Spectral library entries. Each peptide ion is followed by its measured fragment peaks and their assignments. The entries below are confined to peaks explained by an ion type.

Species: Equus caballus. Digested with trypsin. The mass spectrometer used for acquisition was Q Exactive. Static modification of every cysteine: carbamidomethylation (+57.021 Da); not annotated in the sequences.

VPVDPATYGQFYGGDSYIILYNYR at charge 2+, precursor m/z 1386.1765
136.076	17	imm(Y)
141.102	7	int(PA-CO)
169.097	22	int(PA)
169.133	44	a2+
175.119	19	y1+
197.128	41	b2+
213.087	9	int(DP)
237.123	6	int(TY-CO)
252.134	24	int(PAT-H2O)
265.117	7	int(TY)
270.145	25	int(PAT)
278.114	3	int(YN)
278.186	5	b3-H2O+
284.124	13	int(DPA)
296.197	6	b3+
312.155	100	int(PVD)
321.155	5	y2-NH3+
333.155	5	int(GQF)
338.182	10	y2+
349.149	7	int(YGQ)
385.171	8	int(DPAT)
409.207	3	int(PVDP)
411.224	37	b4+
433.207	7	int(PATY)
452.225	19	y3+
480.245	12	int(PVDPA)
579.312	10	b6+
615.287	19	y4+
618.288	9	int(PATYGQ)
662.350	6	b7-H2O+
680.358	5	b7+
728.372	31	y5+
841.456	16	y6+
954.543	9	y7+
1117.604	8	y8+
1204.635	34	y9+
1376.678	8	y11+
1377.682	9	y11+ isotope
1433.706	26	y12+
1596.771	25	y13+
1743.832	13	y14+
1744.840	17	y14+ isotope
1928.924	19	y16+
2361.116	5	y20+
Assignment confidence: very high, 99%